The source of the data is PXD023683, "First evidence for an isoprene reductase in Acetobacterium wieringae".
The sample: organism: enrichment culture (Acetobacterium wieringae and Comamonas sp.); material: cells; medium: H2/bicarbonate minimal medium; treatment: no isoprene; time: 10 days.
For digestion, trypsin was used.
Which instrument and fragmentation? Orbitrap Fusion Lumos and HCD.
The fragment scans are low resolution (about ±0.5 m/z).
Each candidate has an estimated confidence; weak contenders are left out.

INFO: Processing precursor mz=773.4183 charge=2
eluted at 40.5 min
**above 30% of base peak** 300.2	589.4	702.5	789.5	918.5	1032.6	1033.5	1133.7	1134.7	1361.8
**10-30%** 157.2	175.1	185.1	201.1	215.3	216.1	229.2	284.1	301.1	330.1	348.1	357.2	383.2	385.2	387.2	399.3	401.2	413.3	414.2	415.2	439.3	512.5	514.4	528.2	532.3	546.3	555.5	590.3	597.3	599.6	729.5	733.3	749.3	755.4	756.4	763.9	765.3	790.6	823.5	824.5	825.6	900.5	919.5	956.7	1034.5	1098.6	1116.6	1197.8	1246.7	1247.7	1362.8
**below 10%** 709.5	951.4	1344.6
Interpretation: ALDLTNESLGMILR
Posterior probability: 99%
Close rivals: none
Mods: none | Chemical formula: C66H116N18O22S | Calculated monoisotopic mass: 1544.8232 Da | Cleavages seen: 11 of 13
Fragment assignments: y1 (175.1) | y3 (401.2) | y4 (532.3) | y5 (589.4) | y6 (702.5) | y7 (789.5) | y8 (918.5) | y9 (1032.6) | y10 (1133.7) | y11 (1246.7) | y12 (1361.8) | b2 (185.1) | b3 (300.2) | b4 (413.3) | y8-H2O (900.5) | y10-NH3 (1116.6) | a4 (385.2) | a2 or y1-H2O (157.2) | b5 or y4-H2O (514.4) | y5 iso1 (590.3) | y7 iso1 (790.6) | y8 iso1 (919.5) | y9 iso1 (1033.5) | y10 iso1 (1134.7) | y11 iso1 (1247.7) | y12 iso1 (1362.8)